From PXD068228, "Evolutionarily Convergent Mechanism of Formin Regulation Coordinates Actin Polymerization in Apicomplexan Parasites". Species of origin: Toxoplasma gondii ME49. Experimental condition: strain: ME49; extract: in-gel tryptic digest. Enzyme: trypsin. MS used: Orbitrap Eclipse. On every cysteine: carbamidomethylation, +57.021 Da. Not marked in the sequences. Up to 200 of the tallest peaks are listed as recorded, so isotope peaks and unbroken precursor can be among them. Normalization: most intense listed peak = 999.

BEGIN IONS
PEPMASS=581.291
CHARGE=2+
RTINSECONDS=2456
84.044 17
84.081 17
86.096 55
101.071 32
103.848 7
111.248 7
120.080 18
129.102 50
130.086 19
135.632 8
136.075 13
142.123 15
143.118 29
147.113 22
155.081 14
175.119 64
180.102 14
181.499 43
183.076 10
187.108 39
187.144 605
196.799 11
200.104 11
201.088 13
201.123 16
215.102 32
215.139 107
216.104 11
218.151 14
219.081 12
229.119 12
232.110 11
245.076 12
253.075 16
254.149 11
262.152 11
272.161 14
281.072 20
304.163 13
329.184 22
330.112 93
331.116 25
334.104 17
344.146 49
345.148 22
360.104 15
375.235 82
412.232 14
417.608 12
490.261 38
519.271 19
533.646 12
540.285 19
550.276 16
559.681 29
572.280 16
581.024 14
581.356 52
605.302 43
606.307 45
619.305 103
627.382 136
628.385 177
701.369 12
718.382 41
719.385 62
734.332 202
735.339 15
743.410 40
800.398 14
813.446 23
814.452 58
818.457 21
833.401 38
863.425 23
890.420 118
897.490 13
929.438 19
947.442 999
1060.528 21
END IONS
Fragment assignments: y1 175.119, y2 262.152, y3 375.235, y4 490.261, y5 619.305, y6 734.332, y7 833.401, y8 890.420, y9 947.442, y10 1060.528, b2 215.139, b3 272.161, b4 329.184, y9-H2O 929.438, b3-H2O 254.149, a2 187.144, prec-H2O 2+ 572.280, VD-CO internal 187.108, LS internal 201.123, VD internal 215.102, DL internal 229.119, DE internal 245.076, VDE internal 344.146, DED internal 360.104, imm(E-H2O) 84.044, imm(L/I) 86.096, VD internal M+1 216.104, VDE internal M+1 345.148, y6 M+1 735.339
Candidates, best first:
#1 TLGGVDEDLSR (99%)
Formula: C47H80N14O20
Calculated monoisotopic mass: 1160.5673 Da
Matched intensity: 65%
Cleavages seen: 10 of 10
Source protein: Uncharacterized protein (TGME49_312420, S8EY22)
Protein's organism: Toxoplasma gondii
Measured neutral mass: 1160.567 Da
Residues the ladder does not order: none